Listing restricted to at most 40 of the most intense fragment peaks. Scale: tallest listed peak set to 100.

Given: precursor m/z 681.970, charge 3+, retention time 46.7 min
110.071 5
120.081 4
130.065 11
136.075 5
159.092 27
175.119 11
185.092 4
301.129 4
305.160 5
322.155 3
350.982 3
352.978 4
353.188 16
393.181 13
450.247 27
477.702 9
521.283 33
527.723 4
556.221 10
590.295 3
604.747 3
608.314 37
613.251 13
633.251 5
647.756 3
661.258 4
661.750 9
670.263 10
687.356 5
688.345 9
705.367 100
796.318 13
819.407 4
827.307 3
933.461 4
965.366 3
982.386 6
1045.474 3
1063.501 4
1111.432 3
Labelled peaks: 110.071 [immonium H] | 120.081 [immonium F] | 136.075 [immonium Y] | 159.092 [immonium W] | 175.119 [y1] | 185.092 [int PS] | 301.129 [int HY] | 305.160 [y2-NH3] | 353.188 [y7^2] | 450.247 [y4] | 521.283 [y5] | 556.221 [b8^2] | 590.295 [y6-H2O] | 608.314 [y6] | 613.251 [b9^2] | 633.251 [b5] | 661.258 [b10-H2O^2] | 661.750 [b10-NH3^2] | 670.263 [b10^2] | 687.356 [y7-H2O] | 688.345 [y7-NH3] | 705.367 [y7] | 796.318 [b6] | 819.407 [y8] | 933.461 [y9] | 965.366 [b7-NH3] | 982.386 [b7] | 1045.474 [y10-NH3] | 1111.432 [b8]
Top candidate: GN(deam)WHHYWENNPSAGAFR, near certain
Mods: deamidation on N2
Elemental formula: C93H118N28O26
Calculated monoisotopic mass: 2042.8772 Da
Matched intensity: 87%
From protein: CMP-N-acetylneuraminate-beta-galactosamide-alpha-2,3-sialyltransferase 1 (ST3GAL1, Q11201)
Protein positions: 295-311
Observed mass: 2042.888 Da
Residues the ladder does not order: G1-H5, G14-F16

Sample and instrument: Sample organism: Homo sapiens. Peptides were generated by digestion with trypsin. The method of fragmentation was HCD.